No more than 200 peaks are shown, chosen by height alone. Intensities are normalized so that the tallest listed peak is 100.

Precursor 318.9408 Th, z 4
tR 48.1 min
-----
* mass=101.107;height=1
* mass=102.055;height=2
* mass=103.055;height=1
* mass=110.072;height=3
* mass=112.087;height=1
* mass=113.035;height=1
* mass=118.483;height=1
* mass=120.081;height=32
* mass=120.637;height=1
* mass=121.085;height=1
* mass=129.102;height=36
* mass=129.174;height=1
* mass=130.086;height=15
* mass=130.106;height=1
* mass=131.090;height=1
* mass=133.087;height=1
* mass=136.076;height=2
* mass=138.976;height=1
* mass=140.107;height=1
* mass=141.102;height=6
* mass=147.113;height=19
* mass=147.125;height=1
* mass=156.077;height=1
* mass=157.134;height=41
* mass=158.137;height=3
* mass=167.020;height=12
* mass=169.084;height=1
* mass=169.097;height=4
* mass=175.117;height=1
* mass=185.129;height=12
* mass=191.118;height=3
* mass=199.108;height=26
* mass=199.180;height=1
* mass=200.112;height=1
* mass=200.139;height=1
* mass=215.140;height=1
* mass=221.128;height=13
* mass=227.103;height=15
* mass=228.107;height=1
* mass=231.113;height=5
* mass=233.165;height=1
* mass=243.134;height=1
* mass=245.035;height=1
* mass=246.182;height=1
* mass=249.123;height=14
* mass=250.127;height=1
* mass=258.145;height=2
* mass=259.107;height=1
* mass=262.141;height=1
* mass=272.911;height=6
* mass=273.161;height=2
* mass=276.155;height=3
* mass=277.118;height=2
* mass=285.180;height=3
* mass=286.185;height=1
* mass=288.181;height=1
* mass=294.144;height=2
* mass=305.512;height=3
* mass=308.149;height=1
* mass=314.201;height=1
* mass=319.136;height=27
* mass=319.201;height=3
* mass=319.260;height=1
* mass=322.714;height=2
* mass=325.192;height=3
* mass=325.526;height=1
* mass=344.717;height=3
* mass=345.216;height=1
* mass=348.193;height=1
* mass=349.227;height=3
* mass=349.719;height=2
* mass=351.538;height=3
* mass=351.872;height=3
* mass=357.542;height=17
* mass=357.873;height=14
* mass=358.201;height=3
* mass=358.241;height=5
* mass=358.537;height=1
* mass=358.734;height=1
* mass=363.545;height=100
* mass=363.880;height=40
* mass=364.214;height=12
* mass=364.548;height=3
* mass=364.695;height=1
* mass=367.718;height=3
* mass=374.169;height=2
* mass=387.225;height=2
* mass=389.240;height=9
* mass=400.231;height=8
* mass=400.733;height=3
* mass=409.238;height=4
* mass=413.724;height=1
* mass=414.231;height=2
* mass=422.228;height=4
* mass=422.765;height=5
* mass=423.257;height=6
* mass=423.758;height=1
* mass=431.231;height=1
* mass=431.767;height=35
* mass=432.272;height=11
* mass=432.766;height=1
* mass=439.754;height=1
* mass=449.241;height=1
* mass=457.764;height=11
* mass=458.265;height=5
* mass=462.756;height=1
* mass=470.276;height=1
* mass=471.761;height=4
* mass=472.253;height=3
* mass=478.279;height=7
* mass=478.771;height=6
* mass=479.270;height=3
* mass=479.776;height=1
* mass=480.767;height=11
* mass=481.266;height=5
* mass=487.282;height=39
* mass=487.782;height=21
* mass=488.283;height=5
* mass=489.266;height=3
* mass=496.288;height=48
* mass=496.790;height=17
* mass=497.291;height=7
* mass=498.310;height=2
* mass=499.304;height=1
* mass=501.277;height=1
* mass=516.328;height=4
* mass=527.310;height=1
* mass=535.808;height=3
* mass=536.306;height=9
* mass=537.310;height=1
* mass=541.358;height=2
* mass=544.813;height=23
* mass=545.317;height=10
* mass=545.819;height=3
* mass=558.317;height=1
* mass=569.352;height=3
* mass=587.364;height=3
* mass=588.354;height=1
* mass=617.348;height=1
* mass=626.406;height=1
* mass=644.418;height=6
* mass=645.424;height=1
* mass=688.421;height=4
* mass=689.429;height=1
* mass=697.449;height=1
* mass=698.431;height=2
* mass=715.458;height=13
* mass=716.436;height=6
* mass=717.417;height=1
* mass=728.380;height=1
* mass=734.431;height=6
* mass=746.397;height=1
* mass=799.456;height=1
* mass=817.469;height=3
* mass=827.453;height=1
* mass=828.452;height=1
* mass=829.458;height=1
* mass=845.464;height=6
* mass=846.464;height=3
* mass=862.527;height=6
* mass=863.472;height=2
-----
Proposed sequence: LAPEFAKRNVK - 99%
Modified residues: none
Calculated monoisotopic mass: 1271.7350 Da
Precursor error: -0.7 ppm
Explained intensity: 68%
Cleavages seen: 9 of 10
Protein match: Peroxiredoxin-6 (PRDX6, P30041)
Observed mass: 1271.734 Da
Peak annotations: 147.113 (y1 +K), 246.182 (y2 +V), 516.328 (y4 +RN), 644.418 (y5 +K), 322.714 (y5++), 715.458 (y6 +A), 862.527 (y7 +F), 431.767 (y7++), 288.181 (y7+++), 496.288 (y8++ +E), 544.813 (y9++ +P), 363.545 (y9+++), 272.911 (y9++++), 387.225 (y10+++ +A), 185.129 (b2 +LA), 129.102 (y1-H2O), 130.086 (y1-NH3), 499.304 (y4-NH3), 314.201 (y5-NH3++), 698.431 (y6-NH3), 349.719 (y6-NH3++), 423.257 (y7-NH3++), 487.282 (y8-H2O++), 535.808 (y9-H2O++), 536.306 (y9-NH3++), 157.134 (a2), 141.102 (internal AP-CO), 169.097 (internal AP), 199.108 (internal PE-CO), 200.139 (internal AK), 227.103 (internal PE), 249.123 (internal EF-CO), 259.107 (internal EF-H2O), 277.118 (internal EF), 374.169 (internal PEF), 101.107 (imm(K)), 102.055 (imm(E)), 112.087 (imm(R-NH3)), 120.081 (imm(F)), 121.085 (imm(F) iso1), 130.106 (y1-H2O iso1), 131.090 (y1-NH3 iso1), 158.137 (a2 iso1), 200.112 (internal PE-CO iso1), 228.107 (internal PE iso1), 250.127 (internal EF-CO iso1), 273.161 (y9++++ iso1), 363.880 (y9+++ iso1), 364.214 (y9+++ iso2), 364.548 (y9+++ iso3), 423.758 (y7-NH3++ iso1), 432.272 (y7++ iso1), 487.782 (y8-H2O++ iso1), 488.283 (y8-H2O++ iso2), 496.790 (y8++ iso1), 497.291 (y8++ iso2), 545.317 (y9++ iso1), 545.819 (y9++ iso2), 645.424 (y5 iso1)

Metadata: The sample was prepared from Homo sapiens. The sample: method: Q Exactive, LC-MS/MS. Digestion protease: trypsin. MS/MS fragmentation: HCD.